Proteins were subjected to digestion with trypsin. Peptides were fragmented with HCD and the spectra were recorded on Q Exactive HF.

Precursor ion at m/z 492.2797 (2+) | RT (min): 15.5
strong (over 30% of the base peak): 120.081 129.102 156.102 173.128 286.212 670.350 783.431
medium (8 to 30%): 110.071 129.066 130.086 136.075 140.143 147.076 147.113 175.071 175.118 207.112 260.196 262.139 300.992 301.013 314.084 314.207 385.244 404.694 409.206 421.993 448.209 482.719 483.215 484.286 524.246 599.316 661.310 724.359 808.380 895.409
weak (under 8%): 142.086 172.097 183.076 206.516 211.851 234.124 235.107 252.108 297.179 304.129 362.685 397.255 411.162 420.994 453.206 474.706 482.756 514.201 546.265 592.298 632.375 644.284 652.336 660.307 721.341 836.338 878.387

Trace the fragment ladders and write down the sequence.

Charge 2+ and m/z 492.2797 put the neutral mass of the precursor at 982.545 Da.

Start at 19.018 (water plus a proton) and follow the y series from the C-terminus:
y1 147.113: +128.095 = K
y2 260.196: +113.083 = L/I
y3 397.255: +137.059 = H
y4 484.286: +87.031 = S
y5 599.316: +115.030 = D
y6 670.350: +71.034 = A
y7 783.431: +113.081 = L/I
Gap between the last y ion and the whole peptide (MH+): 200.12 = maybe L/I + S, or T + V; order not shown

b series | from N-terminus | start H+ (1.007):
b ion 314.207: +313.200 = a gap, left open
b ion 385.244: +71.037 = A
b ion 724.359: +339.115 = a gap, left open
Whole peptide (MH+, less water) minus the last b ion: 241.18 = maybe K + L/I; order not shown

Reading, N- to C-terminus: [200.12]LADSHLK (unresolved stretches are given as masses). L stands for leucine or isoleucine, which have the same mass.

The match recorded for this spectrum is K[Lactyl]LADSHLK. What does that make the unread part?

Gap 200.12 -> K[Lactyl] (200.116)
Peptide mass: 982.545 Da (calculated).

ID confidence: 0.90
Fragment annotation:
mz,ion
670.35,y6
286.21,a2
783.43,y7
173.13,a1
129.10,y1-H2O
147.11,y1
130.09,y1-NH3
110.07,immonium H
484.29,y4
314.21,b2
599.32,y5
260.20,y2
385.24,b3
724.36,b6
397.26,y3
362.69,b6++
453.21,internal-DSHL
652.34,y6-H2O
411.16,internal-ADSH
297.18,b2-NH3